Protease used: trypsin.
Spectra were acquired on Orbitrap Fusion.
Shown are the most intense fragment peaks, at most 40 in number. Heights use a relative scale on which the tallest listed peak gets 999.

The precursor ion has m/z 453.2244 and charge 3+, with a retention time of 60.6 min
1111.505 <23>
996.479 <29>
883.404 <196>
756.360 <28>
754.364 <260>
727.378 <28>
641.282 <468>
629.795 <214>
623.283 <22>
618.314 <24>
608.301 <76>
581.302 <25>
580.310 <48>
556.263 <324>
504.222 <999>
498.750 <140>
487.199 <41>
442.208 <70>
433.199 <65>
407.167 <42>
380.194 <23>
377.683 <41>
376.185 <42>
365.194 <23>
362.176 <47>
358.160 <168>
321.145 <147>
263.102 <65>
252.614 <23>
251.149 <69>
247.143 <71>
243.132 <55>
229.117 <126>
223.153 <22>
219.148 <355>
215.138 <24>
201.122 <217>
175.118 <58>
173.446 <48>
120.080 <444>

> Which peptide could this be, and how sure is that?
VFDLELHPAC[+58.0055]R (prob. 99%)

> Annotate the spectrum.
504.22	y(4)+
641.28	y(5)+
120.08	imm(F)
219.15	a(2)+
556.26	y(9)++
754.36	y(6)+
201.12	internal DL-CO
629.80	y(10)++
883.40	y(7)+
358.16	internal DLE
321.15	y(5)++
498.75	y(8)++
229.12	internal DL
247.14	b(2)+
442.21	y(7)++
251.15	internal LH
433.20	y(7)-H2O++
263.10	internal FD
175.12	y(1)+
243.13	internal LE
362.18	b(3)+
376.19	internal FDL
407.17	y(3)+
377.68	y(6)++
487.20	y(4)-NH3+
996.48	y(8)+
215.14	internal LE-CO
252.61	y(4)++
380.19	internal ELH
1111.51	y(9)+
223.15	internal LH-CO

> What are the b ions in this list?
b2 and b3.

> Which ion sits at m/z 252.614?
Ion y(4)++ is the peak at m/z 252.614: the last 4 residues (PACR), charge 2+.